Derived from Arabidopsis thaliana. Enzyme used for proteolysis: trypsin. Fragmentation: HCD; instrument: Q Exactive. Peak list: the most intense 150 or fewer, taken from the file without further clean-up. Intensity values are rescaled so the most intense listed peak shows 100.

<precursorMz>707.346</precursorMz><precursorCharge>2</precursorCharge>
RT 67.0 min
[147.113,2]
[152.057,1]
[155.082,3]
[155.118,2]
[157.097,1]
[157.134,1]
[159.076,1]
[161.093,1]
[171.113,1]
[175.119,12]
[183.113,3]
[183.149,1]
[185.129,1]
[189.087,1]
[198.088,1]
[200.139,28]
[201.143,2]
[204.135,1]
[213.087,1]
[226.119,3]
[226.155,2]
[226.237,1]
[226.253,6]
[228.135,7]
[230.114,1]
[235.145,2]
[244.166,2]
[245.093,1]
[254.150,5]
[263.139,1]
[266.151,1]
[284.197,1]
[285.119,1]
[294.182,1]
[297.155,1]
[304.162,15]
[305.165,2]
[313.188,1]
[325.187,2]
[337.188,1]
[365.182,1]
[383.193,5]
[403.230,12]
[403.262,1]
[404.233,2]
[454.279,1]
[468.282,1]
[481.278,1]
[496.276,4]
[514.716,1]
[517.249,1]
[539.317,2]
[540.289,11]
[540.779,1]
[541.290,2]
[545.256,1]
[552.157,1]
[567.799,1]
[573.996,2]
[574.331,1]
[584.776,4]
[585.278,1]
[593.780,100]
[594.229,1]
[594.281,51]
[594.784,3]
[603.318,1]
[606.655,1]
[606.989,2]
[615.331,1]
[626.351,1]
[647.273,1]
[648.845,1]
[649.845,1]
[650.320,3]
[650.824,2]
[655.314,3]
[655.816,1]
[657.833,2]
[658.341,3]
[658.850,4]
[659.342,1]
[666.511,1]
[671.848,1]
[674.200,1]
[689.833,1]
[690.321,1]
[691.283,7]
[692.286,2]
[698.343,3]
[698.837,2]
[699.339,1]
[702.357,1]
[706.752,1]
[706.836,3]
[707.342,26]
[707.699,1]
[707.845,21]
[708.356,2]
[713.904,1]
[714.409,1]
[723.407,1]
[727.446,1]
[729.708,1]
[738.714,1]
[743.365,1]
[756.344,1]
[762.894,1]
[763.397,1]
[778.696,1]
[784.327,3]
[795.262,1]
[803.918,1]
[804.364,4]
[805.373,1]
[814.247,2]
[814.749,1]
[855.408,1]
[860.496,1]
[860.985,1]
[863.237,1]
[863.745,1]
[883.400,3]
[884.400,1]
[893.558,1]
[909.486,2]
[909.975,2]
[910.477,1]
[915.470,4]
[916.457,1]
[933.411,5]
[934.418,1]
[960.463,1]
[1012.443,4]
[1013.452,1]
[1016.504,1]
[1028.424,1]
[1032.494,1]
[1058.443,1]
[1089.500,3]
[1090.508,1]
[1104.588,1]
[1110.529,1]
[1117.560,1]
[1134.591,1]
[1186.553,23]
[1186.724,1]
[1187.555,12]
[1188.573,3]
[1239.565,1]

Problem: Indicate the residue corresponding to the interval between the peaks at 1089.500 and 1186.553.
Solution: Here the gap is 97.053, a match for proline (P) with its residue mass of 97.053.

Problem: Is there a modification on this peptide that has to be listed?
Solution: Reportable modification: yes; trioxidation on C8.

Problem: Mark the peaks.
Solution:
internal PG	155.082
internal GV	157.097
y1	175.119
a2	200.139
a2 isotope	201.143
b2	228.135
internal PGV	254.150
y2	304.162
y2 isotope	305.165
b3	325.187
b4-NH3	365.182
internal PGVE	383.193
y3	403.230
y3 isotope	404.233
b5	481.278
internal PGVEL	496.276
y4	540.289
y4 isotope	541.290
y9++	545.256
y10-H2O++	584.776
y10-H2O++ isotope	585.278
y10++	593.780
y10++ isotope	594.281
y10++ 2nd isotope	594.784
internal PGVELC(triox)	647.273
y11++	650.320
y11++ isotope	650.824
y5	691.283
y5 isotope	692.286
parent-H2O++	698.343
parent++	707.342
parent++ isotope	707.845
b7	723.407
y6	804.364
y6 isotope	805.373
y7	933.411
y7 isotope	934.418
y9	1089.500
y9 isotope	1090.508
b10	1110.529
y10	1186.553
y10 isotope	1187.555
b11	1239.565

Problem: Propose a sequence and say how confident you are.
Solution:
#1 NLPGVELC(triox)HVER | high

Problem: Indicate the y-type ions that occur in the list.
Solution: y1, y2, y3, y4, y5, y6, y7, y9, y10 and y11.

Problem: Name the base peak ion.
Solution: m/z 593.780 is labelled y10++, which refers to the last 10 residues (PGVELCHVER), charge 2+.

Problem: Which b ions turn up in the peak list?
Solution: b2, b3, b5, b7, b10 and b11.

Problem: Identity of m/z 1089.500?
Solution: m/z 1089.500 = y9; the last 9 residues (GVELCHVER), charge 1+.